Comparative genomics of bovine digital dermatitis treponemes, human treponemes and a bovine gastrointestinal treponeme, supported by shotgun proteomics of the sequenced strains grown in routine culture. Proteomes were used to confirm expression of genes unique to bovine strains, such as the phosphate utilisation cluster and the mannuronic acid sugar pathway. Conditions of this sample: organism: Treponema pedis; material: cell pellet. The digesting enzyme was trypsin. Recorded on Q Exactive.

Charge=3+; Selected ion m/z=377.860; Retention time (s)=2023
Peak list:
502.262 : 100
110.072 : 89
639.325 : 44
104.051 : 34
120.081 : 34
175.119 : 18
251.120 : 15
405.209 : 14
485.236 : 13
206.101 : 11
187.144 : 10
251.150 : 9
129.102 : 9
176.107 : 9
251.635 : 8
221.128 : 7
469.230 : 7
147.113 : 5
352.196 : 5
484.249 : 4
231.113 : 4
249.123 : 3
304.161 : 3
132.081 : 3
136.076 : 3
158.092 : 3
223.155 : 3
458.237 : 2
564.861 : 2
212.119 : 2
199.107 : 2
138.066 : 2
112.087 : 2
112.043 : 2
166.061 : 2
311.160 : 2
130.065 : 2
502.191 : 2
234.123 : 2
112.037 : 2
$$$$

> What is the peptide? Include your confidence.
MFTLHPTER 99%

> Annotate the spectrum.
104.051,imm. M
110.072,imm. H
112.087,imm. R-NH3
120.081,imm. F
158.092,y1-NH3
175.119,y1
199.107,internal PT
221.128,internal FT-CO
223.155,internal LH-CO
231.113,internal FT-H2O
249.123,internal FT
251.120,a2
251.150,internal LH
251.635,y4++
304.161,y2
311.160,y5-H2O++
352.196,internal TLH
405.209,y3
484.249,y4-H2O
485.236,y4-NH3
502.262,y4
639.325,y5

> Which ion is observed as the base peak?
m/z 502.262 represents y4, namely the last 4 residues (PTER), charge 1+.

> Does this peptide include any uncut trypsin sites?
No.

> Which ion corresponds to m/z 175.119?
m/z 175.119 is identified as y1, representing the last residue (R), charge 1+.

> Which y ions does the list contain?
y1, y2, y3, y4 and y5.